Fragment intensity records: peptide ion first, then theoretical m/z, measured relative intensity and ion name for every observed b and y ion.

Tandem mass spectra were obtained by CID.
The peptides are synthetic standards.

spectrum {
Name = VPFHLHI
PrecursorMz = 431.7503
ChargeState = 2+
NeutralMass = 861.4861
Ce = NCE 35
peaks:
197.128  30 "b(2)"
269.161  30 "y(2)"
333.690  90 "y(5)++"
344.197  20 "b(3)"
366.203  190 "b(6)++"
382.245  999 "y(3)"
481.256  20 "b(4)"
519.304  50 "y(4)"
594.340  50 "b(5)"
666.372  150 "y(5)"
731.399  50 "b(6)"
763.425  80 "y(6)"
}

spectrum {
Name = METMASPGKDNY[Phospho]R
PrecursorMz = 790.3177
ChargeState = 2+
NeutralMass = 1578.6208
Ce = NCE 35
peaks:
261.090  30 "b(2)"
362.138  90 "b(3)"
416.671  30 "y(6)++"
418.149  30 "y(2)"
465.197  80 "y(7)++"
493.179  20 "b(4)"
508.714  90 "y(8)++"
532.192  240 "y(3)"
544.232  70 "y(9)++"
564.216  40 "b(5)"
609.752  150 "y(10)++"
647.219  140 "y(4)"
651.248  160 "b(6)"
660.276  569 "y(11)++"
724.797  30 "y(12)++"
748.300  30 "b(7)"
775.313  80 "y(5)"
832.335  250 "y(6)"
929.388  999 "y(7)"
933.417  20 "b(9)"
1016.420  370 "y(8)"
1048.444  170 "b(10)"
1087.457  220 "y(9)"
1218.497  40 "y(10)"
1319.545  40 "y(11)"
1405.516  20 "b(12)"
}

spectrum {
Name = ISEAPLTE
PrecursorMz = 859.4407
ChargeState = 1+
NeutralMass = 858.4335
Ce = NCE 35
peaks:
249.108  40 "y(2)"
401.203  30 "b(4)"
459.245  999 "y(4)"
498.256  40 "b(5)"
530.282  160 "y(5)"
611.340  170 "b(6)"
659.325  30 "y(6)"
712.388  270 "b(7)"
746.357  20 "y(7)"
}